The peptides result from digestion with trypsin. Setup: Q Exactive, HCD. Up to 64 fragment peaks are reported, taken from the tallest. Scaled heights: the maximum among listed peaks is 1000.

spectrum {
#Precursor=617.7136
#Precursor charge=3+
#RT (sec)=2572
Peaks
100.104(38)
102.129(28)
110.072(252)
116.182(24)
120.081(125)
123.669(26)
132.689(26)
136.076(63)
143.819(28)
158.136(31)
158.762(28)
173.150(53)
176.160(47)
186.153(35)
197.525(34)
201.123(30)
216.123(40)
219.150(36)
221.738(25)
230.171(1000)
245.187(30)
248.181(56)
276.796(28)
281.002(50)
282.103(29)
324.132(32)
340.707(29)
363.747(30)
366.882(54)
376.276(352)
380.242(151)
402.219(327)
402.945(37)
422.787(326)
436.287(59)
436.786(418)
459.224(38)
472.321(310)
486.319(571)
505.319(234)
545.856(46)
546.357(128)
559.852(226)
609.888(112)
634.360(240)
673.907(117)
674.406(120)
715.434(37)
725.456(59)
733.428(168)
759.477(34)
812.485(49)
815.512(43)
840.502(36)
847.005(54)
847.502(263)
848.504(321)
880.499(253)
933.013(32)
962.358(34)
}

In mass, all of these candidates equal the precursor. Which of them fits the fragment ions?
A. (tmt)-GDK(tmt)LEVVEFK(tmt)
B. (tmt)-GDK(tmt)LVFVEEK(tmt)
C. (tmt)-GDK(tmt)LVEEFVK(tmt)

Option B. Totals of matched b and y ions: 6 for A, 13 for B and 8 for C.

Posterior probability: 0.99
Peak identities: immonium F 120.081 | intact tag 230.171 | y1+ 376.276 | b3++ 380.242 | b2+ 402.219 | b4++ 436.786 | b5++ 486.319 | y2+ 505.319 | b6++ 559.852 | y3+ 634.360 | b8++ 673.907 | b8++ 13C 674.406 | y8++ 725.456 | y4+ 733.428 | b3+ 759.477 | y5+ 880.499